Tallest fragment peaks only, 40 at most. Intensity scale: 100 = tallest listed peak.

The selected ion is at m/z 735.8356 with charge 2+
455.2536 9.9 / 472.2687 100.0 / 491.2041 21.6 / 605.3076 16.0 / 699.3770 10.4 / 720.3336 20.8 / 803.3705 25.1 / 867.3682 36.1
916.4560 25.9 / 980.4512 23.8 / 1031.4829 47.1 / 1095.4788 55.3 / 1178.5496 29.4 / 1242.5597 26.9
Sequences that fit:
- DLFDIM(+15.99)DDW(+15.99)LR, probability 0.70
Observed mass: 1469.657 Da
Identified fragments: 472.2687: y3-H2O; 605.3076: y4; 720.3336: y5; 803.3705: y6-CH4SO; 867.3682: y6; 916.4560: y7-CH4SO; 980.4512: y7; 1031.4829: y8-CH4SO; 1095.4788: y8; 1178.5496: y9-CH4SO; 1242.5597: y9

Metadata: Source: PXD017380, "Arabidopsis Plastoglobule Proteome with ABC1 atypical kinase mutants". The biological material was derived from Arabidopsis thaliana. Digested with trypsin. Recorded on Q Exactive.